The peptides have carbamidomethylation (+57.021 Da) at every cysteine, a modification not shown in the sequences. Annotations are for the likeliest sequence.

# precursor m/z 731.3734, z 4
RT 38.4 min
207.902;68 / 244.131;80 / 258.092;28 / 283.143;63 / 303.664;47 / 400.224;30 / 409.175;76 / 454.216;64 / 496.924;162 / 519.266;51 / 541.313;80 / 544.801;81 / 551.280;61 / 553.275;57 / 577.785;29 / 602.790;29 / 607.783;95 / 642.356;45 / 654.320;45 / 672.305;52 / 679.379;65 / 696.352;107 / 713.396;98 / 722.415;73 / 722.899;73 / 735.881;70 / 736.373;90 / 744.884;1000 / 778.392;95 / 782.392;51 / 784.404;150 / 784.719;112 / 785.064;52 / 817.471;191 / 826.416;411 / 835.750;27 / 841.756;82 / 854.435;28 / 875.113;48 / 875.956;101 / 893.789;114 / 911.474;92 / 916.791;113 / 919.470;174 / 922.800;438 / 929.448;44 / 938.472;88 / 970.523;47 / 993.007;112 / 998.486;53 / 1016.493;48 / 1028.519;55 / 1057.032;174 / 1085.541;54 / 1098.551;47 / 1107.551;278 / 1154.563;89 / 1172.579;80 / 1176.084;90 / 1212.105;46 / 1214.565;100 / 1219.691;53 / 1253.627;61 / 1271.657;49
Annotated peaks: 519.266 = y4+, 817.471 = y7+ +GKI, 544.801 = y9++ +RD, 696.352 = y12++ +STD, 744.884 = y13++ +P, 496.924 = y13+++, 826.416 = y14++ +Y, 551.280 = y14+++, 875.956 = y15++ +V, 919.470 = y16++ +S, 993.007 = y17++ +F, 1028.519 = y18++ +A, 1057.032 = y19++ +G, 1107.551 = y20++ +T, 1176.084 = y21++ +H, 784.404 = y21+++, 841.756 = y23+++ +TA, 893.789 = y25+++ +GV, 922.800 = y26+++ +S, 244.131 = b3+ +GVS, 400.224 = b5+ +GV, 938.472 = b11+, 1085.541 = b12+ +F, 1172.579 = b13+ +S, 1271.657 = b14+ +V, 916.791 = b27+++, 735.881 = y13-H2O++, 736.373 = y13-NH3++, 1098.551 = y20-H2O++, 283.143 = b4-H2O+, 1154.563 = b13-H2O+, 577.785 = b13-H2O++, 1253.627 = b14-H2O+
Proposed sequence: GVSGVTAHTGAFSVYPSTDRDGKISAWR [99%]
Calculated monoisotopic mass: 2921.4420 Da | Precursor error: +7.7 ppm | Share of listed intensity explained: 72% | Precursor neutral mass: 2921.464 Da

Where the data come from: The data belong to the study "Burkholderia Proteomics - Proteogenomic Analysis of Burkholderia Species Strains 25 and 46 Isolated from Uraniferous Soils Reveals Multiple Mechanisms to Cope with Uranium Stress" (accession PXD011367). The origin of the sample is Burkholderia sp. H5.7(2011). Experimental condition: strain: SRS-46; genome: SAMN08567954; material: cells; treatment: uranyl nitrate; dose: 1000 µM uranium; time: 1 day; medium: 4 M medium with 0.04% yeast extract. Digest: trypsin. Mass spectrometer: Q Exactive.